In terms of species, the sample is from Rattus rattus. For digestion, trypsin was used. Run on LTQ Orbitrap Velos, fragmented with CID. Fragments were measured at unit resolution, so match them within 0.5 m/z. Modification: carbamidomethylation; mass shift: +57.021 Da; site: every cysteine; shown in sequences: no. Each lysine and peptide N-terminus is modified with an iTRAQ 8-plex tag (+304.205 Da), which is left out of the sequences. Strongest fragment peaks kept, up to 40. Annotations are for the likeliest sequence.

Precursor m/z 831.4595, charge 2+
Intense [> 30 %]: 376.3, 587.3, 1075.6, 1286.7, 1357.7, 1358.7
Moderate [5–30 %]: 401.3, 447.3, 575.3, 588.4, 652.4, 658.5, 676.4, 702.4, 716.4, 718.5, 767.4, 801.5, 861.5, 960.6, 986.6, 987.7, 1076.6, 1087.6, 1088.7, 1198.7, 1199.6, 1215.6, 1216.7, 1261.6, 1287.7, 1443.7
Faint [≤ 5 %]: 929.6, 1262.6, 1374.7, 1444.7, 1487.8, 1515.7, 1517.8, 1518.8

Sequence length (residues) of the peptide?
The peptide has 13 residues.

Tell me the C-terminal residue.
That is arginine (R).

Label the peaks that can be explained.
401.3 y3 +LIR | 587.3 y5 +GE | 702.4 y6 +D | 801.5 y7 +V | 929.6 y8 +Q | 986.6 y9 +G | 1087.6 y10 +T | 1215.6 y11 +Q | 1286.7 y12 +A | 376.3 b1 +A | 447.3 b2 +A | 575.3 b3 +Q | 676.4 b4 +T | 861.5 b6 +GQ | 960.6 b7 +V | 1075.6 b8 +D | 1261.6 b10 +GE | 1374.7 b11 +L | 1487.8 b12 +I | 1198.7 y11-NH3 | 658.5 b4-H2O | 716.4 b5-NH3 | 1357.7 b11-NH3 | 588.4 y5 13C | 987.7 y9 13C | 1076.6 b8 13C | 1088.7 y10 13C | 1199.6 y11-NH3 13C | 1216.7 y11 13C | 1262.6 b10 13C | 1287.7 y12 13C | 1358.7 b11-NH3 13C

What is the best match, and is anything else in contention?
* AAQTGQVDGELIR (0.99)

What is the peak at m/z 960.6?
The peak at m/z 960.6 is assigned to b7, which represents the first 7 residues (AAQTGQV), charge 1+.

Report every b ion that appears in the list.
b1, b2, b3, b4, b6, b7, b8, b10, b11 and b12.